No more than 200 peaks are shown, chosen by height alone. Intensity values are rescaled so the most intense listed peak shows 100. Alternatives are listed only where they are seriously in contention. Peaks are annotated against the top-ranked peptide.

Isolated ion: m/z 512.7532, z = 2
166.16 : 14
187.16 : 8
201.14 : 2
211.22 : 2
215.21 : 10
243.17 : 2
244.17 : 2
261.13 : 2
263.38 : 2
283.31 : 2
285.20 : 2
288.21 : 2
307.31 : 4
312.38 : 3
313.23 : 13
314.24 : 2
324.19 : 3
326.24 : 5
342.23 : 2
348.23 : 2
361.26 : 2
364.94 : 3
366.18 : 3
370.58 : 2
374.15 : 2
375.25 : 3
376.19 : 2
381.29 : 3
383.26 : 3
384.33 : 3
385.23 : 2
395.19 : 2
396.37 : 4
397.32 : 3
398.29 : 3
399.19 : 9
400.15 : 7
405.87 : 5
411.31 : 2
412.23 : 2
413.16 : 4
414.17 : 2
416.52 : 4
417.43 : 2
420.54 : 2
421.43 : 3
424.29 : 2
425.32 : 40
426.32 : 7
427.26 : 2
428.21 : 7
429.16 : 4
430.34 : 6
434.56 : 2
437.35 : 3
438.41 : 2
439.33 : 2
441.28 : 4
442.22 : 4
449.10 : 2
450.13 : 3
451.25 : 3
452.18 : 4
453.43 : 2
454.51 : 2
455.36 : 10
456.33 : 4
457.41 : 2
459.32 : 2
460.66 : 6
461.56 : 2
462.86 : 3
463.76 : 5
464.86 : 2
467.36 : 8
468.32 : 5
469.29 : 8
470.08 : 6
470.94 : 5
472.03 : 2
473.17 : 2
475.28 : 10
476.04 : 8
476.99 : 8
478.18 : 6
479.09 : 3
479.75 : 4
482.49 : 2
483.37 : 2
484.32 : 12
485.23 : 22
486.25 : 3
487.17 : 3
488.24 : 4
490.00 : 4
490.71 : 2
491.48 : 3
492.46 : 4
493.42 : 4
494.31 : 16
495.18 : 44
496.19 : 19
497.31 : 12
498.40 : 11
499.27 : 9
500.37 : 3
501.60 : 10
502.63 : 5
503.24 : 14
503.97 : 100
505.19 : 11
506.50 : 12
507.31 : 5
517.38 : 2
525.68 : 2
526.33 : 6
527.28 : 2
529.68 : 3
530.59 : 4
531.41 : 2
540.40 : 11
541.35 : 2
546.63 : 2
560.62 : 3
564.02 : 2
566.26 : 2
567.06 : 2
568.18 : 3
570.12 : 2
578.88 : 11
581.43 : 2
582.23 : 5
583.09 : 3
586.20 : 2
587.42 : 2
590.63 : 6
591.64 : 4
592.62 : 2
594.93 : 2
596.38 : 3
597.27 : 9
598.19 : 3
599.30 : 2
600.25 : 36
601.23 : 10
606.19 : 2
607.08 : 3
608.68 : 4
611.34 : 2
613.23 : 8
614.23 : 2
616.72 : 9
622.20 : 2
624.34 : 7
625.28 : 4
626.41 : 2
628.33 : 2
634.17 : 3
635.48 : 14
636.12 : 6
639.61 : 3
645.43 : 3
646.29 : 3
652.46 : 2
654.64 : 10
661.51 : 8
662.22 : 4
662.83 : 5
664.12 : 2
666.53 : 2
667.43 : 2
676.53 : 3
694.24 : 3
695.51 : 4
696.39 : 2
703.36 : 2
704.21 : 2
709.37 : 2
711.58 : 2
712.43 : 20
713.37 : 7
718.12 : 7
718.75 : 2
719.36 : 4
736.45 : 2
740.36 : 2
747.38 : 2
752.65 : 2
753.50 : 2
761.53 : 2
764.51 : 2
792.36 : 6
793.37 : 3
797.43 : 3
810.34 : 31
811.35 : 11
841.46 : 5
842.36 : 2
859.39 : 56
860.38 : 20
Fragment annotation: 166.16: y1 +F | 313.23: y2 +F | 428.21: y3 +D | 485.23: y4 +G | 600.25: y5 +D | 810.34: y7 +PI | 215.21: b2 +TI | 425.32: b4 +PI | 540.40: b5 +D | 597.27: b6 +G | 712.43: b7 +D | 859.39: b8 +F | 841.46: b8-H2O | 187.16: a2 | 503.97: parent-H2O^2+ | 426.32: b4 M+1 | 486.25: y4 M+1 | 541.35: b5 M+1 | 598.19: b6 M+1 | 601.23: y5 M+1 | 811.35: y7 M+1 | 842.36: b8-H2O M+1 | 860.38: b8 M+1
Candidate sequences: {"TIPIDGDFF": 0.99}
Theoretical neutral mass: 1023.4913 Da
Bonds covered: 6 of 8
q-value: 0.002
Stretches of unproven order: T1-I2, P3-I4

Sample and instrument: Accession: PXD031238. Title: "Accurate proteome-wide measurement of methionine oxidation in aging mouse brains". Biological source: Mus musculus. The study presents a stable-isotope (16O/18O hydrogen peroxide) blocking method, MobB, to quantify low in vivo methionine oxidation proteome-wide. It was applied to brain cortices of young (6 months) and old (20 months) male mice, three animals per age, with isotope titration points and technical replicates. The sample: strain: C57BL/6; material: brain cortex. The proteins underwent trypsin digestion. Setup: Orbitrap Fusion Lumos, CID. Fragment tolerance: 0.5 m/z.